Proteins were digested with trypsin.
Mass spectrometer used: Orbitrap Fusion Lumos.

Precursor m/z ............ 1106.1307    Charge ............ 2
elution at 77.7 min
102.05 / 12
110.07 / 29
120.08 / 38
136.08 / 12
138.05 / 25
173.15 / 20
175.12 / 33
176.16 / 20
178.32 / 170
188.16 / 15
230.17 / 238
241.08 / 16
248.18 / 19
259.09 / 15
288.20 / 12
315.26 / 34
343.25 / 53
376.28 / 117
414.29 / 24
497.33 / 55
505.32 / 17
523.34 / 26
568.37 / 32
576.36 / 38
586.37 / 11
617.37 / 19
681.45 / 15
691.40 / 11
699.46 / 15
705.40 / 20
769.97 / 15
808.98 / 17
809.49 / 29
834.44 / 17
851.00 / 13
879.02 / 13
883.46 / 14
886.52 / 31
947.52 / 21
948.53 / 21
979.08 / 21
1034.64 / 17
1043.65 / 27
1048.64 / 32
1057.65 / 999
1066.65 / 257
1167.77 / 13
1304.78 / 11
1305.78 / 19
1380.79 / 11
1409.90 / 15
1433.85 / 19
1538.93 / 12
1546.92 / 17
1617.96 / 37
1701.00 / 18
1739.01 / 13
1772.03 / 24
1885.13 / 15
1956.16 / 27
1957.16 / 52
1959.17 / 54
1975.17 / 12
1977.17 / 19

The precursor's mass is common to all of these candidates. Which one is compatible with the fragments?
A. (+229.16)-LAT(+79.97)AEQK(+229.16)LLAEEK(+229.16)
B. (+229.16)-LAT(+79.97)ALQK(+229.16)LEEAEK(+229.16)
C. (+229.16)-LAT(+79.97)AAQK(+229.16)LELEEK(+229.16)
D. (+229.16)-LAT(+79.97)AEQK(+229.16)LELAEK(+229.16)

The answer is B, (+229.16)-LAT(+79.97)ALQK(+229.16)LEEAEK(+229.16).

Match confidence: 0.99
Assignments: y1 376.28, y2 505.32, y3 576.36, y4 705.40, y5 834.44, y6 947.52, y7 1304.78, y10++ 808.98, b1 343.25, b2 414.29, b3-H3PO4 497.33, b4-H3PO4 568.37, b5-H3PO4 681.45, a1 315.26, E immonium 102.05, cleaved tag 230.17, y10++ isotope 809.49, y6 isotope 948.53